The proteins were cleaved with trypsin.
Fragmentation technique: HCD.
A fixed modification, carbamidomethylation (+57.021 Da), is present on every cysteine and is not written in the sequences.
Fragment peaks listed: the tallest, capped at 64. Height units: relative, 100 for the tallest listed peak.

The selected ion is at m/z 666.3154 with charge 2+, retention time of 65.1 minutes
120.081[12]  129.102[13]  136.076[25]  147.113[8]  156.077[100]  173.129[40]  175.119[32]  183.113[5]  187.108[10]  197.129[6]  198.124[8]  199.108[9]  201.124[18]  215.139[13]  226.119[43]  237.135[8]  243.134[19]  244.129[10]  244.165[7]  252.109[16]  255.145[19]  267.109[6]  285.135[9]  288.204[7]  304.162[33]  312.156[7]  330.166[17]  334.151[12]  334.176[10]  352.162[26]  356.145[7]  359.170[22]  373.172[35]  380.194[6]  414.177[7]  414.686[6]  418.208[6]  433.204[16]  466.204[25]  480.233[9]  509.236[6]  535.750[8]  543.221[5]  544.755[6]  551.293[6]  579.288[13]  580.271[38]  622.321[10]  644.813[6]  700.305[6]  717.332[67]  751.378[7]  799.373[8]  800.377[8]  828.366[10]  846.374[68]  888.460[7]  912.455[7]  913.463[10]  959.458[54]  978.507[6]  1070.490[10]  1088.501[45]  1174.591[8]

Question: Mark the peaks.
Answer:
175.119 → y(1) +R
304.162 → y(2) +E
433.204 → y(3) +E
580.271 → y(4) +F
717.332 → y(5) +H
359.170 → y(5)²⁺
846.374 → y(6) +E
959.458 → y(7) +L
480.233 → y(7)²⁺
1088.501 → y(8) +E
544.755 → y(8)²⁺
244.129 → b(2) +(carb)-SI
373.172 → b(3) +E
700.305 → y(5)-NH3
828.366 → y(6)-H2O
414.686 → y(6)-H2O²⁺
1070.490 → y(8)-H2O
535.750 → y(8)-H2O²⁺
226.119 → b(2)-H2O
215.139 → int IE-CO
243.134 → int IE
267.109 → int EH
285.135 → int HF
380.194 → int LEH
414.177 → int EHF
509.236 → int ELEH
543.221 → int EHFE
120.081 → Imm-F

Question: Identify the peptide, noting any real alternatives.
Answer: (carb)-SIELEHFEER - 99%
Looks chimeric with: DVHNIYGLYVH, 2+, precursor 665.33. Ions: y(1) 156.077, y(2) 255.145, b(3) 352.162, y(3) 418.208, b(4) 466.204, b(5) 579.288, y(6) 751.378, b(7) 799.373, b(8) 912.455, y(8) 978.507, b(10) 1174.591